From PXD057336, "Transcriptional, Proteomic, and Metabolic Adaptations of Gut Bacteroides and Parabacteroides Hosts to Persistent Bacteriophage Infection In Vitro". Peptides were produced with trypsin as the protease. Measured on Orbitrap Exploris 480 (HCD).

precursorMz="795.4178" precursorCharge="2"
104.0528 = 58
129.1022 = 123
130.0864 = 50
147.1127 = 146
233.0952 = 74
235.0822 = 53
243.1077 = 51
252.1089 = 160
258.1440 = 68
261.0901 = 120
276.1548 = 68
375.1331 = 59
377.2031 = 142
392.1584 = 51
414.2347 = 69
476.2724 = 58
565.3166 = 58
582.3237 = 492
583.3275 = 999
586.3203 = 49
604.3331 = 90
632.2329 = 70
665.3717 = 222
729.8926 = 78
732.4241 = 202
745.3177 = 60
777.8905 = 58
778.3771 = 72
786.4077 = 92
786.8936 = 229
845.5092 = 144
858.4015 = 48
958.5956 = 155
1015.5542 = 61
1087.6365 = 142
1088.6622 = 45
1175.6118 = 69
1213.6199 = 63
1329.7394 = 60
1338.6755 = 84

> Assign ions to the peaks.
147.1127 is y1 +K, 276.1548 is y2 +E, 377.2031 is y3 +T, 476.2724 is y4 +V, 604.3331 is y5 +Q, 732.4241 is y6 +K, 845.5092 is y7 +I, 958.5956 is y8 +L, 1087.6365 is y9 +E, 1329.7394 is y11 +NQ, 665.3717 is y11++, 729.8926 is y12++ +E, 261.0901 is b2 +ME, 375.1331 is b3 +N, 632.2329 is b5 +QE, 745.3177 is b6 +L, 858.4015 is b7 +I, 1213.6199 is b10 +KQV, 129.1022 is y1-H2O, 130.0864 is y1-NH3, 258.1440 is y2-H2O, 586.3203 is y5-H2O, 233.0952 is a2, 786.4077 is p-H2O++, 786.8936 is p-NH3++, 243.1077 is internal-NQ, 104.0528 is immonium M

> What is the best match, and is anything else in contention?
MENQELIKQVTEK
Match probability: 0.99
Other possibilities: none